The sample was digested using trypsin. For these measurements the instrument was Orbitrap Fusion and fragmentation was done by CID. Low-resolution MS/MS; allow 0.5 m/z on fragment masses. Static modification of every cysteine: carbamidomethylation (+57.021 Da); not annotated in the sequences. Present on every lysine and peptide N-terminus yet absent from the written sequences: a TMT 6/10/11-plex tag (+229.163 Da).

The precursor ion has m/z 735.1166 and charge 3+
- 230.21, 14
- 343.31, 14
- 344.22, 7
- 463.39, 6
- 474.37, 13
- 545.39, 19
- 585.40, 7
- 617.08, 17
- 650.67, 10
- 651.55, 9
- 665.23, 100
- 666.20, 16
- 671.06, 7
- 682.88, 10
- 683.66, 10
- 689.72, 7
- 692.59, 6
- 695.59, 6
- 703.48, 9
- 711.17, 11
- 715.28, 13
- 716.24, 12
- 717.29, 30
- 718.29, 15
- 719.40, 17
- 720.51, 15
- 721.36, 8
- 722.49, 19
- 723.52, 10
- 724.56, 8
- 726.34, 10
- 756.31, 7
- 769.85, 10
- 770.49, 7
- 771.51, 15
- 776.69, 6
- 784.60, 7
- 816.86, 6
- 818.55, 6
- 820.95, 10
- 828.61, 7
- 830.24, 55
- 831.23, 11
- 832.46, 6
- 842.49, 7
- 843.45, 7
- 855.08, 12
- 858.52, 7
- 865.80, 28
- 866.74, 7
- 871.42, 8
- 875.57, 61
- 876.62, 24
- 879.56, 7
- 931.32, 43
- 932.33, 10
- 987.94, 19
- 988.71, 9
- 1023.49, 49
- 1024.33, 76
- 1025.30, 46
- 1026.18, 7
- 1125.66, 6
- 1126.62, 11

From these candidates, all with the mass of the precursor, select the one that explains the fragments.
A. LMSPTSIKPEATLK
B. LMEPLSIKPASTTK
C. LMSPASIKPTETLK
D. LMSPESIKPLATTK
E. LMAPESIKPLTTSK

Which one? E, LMAPESIKPLTTSK. Matched b and y ion counts: 6 for A, 7 for B, 8 for C, 7 for D and 16 for E.

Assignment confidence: 0.99
Fragment matches: b1 = 343.31, y2 = 463.39, b2 = 474.37, b3 = 545.39, y7(2+) = 617.08, b8(2+) = 665.23, y9(2+) = 717.29, b5 = 771.51, y11(2+) = 830.24, b6 = 858.52, y12(2+) = 865.80, b12(2+) = 871.42, y6 = 875.57, y6 isotope = 876.62, y13(2+) = 931.32